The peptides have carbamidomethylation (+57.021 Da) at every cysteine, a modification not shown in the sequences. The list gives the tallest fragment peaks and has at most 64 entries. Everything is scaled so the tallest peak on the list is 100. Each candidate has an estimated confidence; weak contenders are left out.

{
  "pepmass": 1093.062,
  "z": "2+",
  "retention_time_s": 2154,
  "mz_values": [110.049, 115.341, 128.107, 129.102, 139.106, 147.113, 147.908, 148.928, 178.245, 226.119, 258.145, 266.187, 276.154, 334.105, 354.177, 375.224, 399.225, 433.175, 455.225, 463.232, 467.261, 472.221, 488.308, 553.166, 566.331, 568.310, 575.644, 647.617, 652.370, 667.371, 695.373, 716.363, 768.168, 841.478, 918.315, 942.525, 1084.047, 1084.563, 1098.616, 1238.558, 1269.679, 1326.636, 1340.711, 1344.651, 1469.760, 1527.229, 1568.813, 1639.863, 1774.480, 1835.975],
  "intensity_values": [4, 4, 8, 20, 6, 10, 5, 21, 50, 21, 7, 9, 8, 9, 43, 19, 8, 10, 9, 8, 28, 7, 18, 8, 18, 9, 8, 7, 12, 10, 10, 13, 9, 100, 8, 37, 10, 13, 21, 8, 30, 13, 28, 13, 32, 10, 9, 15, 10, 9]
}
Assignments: 128.11 is a1, 129.10 is y1-H2O, 147.11 is y1, 226.12 is internal PQ, 258.15 is y2-H2O, 266.19 is b2-H2O, 276.15 is y2, 334.11 is internal DM(ox)A, 354.18 is internal PQQ, 375.22 is y3, 399.23 is b3, 433.18 is internal DM(ox)AV, 455.23 is internal TPQQ, 467.26 is internal PQQL, 488.31 is y4, 566.33 is internal PQQLV, 652.37 is b6-CH4SO, 695.37 is internal PQQLVE, 716.36 is b6, 841.48 is y7, 942.53 is y8, 1084.05 is precursor-H2O++, 1098.62 is y10, 1269.68 is y12, 1326.64 is b13-H2O, 1340.71 is y13, 1344.65 is b13, 1469.76 is y14, 1639.86 is y16
ID: (ac)-LKDM(ox)AVEAGNGVTPQQLVEK
Match probability: 85%
Calculated mass: 2184.1096 Da
Explained intensity: 72%
Cleavages seen: 12 of 19
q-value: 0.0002
Residues whose order the peaks leave open: L1-D3, A5-V6, G9-N10, G11-V12, P14-Q16

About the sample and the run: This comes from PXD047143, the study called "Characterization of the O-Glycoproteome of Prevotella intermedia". Organism(s): Prevotella intermedia ATCC 25611 = DSM 20706. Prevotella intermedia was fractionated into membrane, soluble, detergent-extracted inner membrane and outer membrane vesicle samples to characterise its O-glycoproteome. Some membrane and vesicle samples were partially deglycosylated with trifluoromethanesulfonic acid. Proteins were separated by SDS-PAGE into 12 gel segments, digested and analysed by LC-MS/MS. Recorded for this sample: strain: ATCC 25611. Proteolytic enzyme: trypsin. The experiment used Orbitrap Fusion Lumos as its mass spectrometer.